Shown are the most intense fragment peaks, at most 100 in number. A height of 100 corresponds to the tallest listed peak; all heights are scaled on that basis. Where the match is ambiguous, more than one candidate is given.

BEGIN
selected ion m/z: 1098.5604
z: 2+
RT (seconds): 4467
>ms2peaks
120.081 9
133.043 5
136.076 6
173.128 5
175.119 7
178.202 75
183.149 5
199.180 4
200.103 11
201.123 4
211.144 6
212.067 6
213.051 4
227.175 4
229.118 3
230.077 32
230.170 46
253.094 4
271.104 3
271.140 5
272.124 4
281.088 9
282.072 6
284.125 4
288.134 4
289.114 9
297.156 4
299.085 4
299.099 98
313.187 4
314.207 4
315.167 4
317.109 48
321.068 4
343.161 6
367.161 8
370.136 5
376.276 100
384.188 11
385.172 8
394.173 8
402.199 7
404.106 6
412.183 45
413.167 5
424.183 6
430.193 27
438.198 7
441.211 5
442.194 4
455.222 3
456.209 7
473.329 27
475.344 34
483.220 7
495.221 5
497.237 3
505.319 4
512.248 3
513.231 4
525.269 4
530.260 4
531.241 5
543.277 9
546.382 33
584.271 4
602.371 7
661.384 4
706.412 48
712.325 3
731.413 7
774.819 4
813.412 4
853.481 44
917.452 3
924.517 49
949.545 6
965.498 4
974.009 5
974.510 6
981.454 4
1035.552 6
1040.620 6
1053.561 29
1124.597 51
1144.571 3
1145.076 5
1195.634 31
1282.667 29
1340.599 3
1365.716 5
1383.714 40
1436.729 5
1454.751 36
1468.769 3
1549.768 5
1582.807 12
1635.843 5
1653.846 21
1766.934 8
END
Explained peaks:
376.276  y_1
475.344  y_2
546.382  y_3
706.412  y_4
853.481  y_5
924.517  y_6
1053.561  y_7
1124.597  y_8
1195.634  y_9
1282.667  y_10
1383.714  y_11
1454.751  y_12
1582.807  y_13
1653.846  y_14
1766.934  y_15
230.077  b_2
317.109  b_3
430.193  b_4
543.277  b_5
813.412  b_8
1035.552  y_7-18
1365.716  y_11-18
1436.729  y_12-18
1635.843  y_14-18
212.067  b_2-18
213.051  b_2-17
299.099  b_3-18
412.183  b_4-18
413.167  b_4-17
525.269  b_5-18
289.114  a_3
402.199  a_4
173.128  internal-SI-28
199.180  internal-II-28
200.103  internal-AQ
201.123  internal-SI
227.175  internal-II
271.140  internal-AQA
272.124  internal-AAE
297.156  internal-NSI-18
313.187  internal-IAQ
314.207  internal-SII
315.167  internal-NSI
343.161  internal-AAEA
120.081  immonium F
133.043  immonium C(cam)
230.170  whole tag
Peptide call: DNSIIAQATSAAEAFC(cam)AVK(tmt) (99%)
PTMs: carbamidomethylation on C16 and a TMT 6/10/11-plex tag on K19; Formula: C91[13C]4H155N24[15N]O32S; Mass error: -1.5 ppm; Matched intensity: 73%; From protein: Interferon gamma inducible protein 47 (Ifi47, Q99M59); Residues: 361-379; Stretches of unproven order: D1-N2

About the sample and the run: Species sampled: Mus musculus. Sample details: run type: fraction series; material: liver; genotype: Hlcs floxed; time: 24 h fasted; tmt mix: eGFP-injected control and iCre-injected Hlcs liver knockout; fraction: 3. The proteins underwent trypsin digestion. Fragmentation was carried out by HCD, with Orbitrap Fusion Lumos as the instrument.